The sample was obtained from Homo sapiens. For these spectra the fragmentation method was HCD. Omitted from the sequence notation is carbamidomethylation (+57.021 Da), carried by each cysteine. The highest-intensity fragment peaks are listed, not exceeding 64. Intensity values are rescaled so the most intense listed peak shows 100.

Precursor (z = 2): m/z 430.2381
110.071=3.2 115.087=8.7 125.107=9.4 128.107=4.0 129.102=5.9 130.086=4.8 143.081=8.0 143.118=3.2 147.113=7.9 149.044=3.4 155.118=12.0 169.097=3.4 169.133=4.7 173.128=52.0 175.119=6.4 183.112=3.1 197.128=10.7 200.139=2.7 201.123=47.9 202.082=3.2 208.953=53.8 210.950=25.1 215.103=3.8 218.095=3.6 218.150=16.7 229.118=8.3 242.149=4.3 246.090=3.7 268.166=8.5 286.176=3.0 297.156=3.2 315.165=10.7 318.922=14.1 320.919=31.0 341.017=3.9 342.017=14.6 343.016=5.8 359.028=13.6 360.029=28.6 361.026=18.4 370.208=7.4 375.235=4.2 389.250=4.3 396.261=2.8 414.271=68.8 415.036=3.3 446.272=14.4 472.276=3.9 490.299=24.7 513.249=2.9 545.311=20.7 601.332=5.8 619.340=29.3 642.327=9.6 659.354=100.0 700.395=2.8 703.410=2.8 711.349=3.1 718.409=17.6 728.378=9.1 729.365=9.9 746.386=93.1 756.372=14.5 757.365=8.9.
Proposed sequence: LSNMPVAK
Confidence: 99%
Other contenders: none close
Molecular formula: C37H66N10O11S
Precursor error: -1.9 ppm
Explained intensity: 53%
Backbone bonds with an ion: 6 of 7
Protein match: Glutamyl aminopeptidase (ENPEP, Q07075)
Protein positions: 256-263
Organism: Homo sapiens
Neutral mass: 858.462 Da
Labelled peaks:
mz,ion
129.102,y1-H2O+
130.086,y1-NH3+
147.113,y1+
169.133,internal PV-CO
173.128,a2+
183.112,b2-H2O+
197.128,internal PV
200.139,y2-H2O+
201.123,b2+
202.082,internal SN
218.095,internal NM-CO
218.150,y2+
246.090,internal NM
268.166,internal PVA
297.156,b3-H2O+
315.165,b3+
396.261,y4-H2O+
414.271,y4+
545.311,y5+
642.327,b6+
659.354,y6+
728.378,y7-H2O+
729.365,y7-NH3+
746.386,y7+